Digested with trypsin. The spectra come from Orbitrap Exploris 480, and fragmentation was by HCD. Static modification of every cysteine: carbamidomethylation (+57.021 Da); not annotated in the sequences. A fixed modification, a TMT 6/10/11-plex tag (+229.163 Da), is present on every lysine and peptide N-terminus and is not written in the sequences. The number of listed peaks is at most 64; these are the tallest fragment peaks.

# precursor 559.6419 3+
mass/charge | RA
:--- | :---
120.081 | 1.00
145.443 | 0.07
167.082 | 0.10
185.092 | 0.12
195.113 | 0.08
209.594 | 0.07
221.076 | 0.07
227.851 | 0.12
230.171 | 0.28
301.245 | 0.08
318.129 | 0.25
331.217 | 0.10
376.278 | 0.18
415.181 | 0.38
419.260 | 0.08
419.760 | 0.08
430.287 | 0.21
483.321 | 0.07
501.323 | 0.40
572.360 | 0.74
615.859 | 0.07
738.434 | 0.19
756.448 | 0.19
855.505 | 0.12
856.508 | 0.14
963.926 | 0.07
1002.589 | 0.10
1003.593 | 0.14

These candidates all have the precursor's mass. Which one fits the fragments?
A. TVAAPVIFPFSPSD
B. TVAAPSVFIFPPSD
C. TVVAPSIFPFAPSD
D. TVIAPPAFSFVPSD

TVAAPSVFIFPPSD, choice B. b and y ions that find a matching peak: 6 for A, 10 for B, 4 for C and 4 for D.

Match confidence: very strong
Assignments: 120.081 [Imm-F], 167.082 [internal-PS-H2O], 185.092 [internal-PS], 195.113 [internal-PP], 221.076 [y2], 230.171 [cleaved tag], 318.129 [y3], 331.217 [b1], 415.181 [y4], 430.287 [b2], 501.323 [b3], 572.360 [b4], 738.434 [b6-H2O], 756.448 [b6], 855.505 [b7], 1002.589 [b8]